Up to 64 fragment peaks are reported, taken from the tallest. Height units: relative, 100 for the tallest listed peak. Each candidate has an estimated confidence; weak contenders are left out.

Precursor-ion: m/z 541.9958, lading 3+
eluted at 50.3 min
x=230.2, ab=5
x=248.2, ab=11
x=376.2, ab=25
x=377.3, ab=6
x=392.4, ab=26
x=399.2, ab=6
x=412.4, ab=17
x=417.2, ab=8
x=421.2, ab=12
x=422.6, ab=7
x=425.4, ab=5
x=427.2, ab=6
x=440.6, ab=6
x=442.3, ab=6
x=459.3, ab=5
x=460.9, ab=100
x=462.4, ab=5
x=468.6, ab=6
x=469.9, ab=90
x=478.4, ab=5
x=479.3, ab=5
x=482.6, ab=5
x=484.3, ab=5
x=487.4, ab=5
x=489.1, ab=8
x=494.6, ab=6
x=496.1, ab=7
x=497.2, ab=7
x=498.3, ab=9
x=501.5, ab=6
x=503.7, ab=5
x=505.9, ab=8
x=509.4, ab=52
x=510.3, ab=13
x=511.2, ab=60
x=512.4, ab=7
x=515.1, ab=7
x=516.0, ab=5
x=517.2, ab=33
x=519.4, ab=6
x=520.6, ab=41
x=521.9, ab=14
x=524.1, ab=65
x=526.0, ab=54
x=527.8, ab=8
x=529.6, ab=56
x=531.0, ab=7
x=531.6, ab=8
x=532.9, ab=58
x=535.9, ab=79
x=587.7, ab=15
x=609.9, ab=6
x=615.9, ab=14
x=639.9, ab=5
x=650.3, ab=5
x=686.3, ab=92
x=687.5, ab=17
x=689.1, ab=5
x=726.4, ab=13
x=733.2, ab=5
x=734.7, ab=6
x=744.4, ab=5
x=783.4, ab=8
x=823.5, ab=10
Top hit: [TMT6plex]-IEDVPPPTK[Acetyl]K[TMT6plex]
Certainty: probable, 95%
Modifications: a TMT 6/10/11-plex tag on the N-terminus, acetylation on K9 and a TMT 6/10/11-plex tag on K10 | Molecular formula: C69[13C]8H128N14[15N]2O21 | Precursor error: +0.4 ppm | Bonds covered: 6 of 9 | Measured neutral mass: 1622.966 Da
Interpreted peaks: 376.2 is y1, 377.3 is y1 M+1, 392.4 is b5 2+, 412.4 is y5-H2O 2+, 421.2 is y5 2+, 469.9 is y6 2+, 489.1 is b7 2+, 519.4 is y7 2+, 535.9 is p-H2O 3+, 615.9 is b9-H2O 2+, 686.3 is b4, 687.5 is b4 M+1, 726.4 is y4-H2O, 744.4 is y4, 783.4 is b5, 823.5 is y5-H2O

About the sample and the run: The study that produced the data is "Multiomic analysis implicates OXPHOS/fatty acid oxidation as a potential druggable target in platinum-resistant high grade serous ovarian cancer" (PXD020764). Sample source (organism): Homo sapiens. Peptides were produced with trypsin as the protease. The instrument was Orbitrap Fusion, and the fragmentation method was CID. MS2 resolution: low (0.5 m/z tolerance).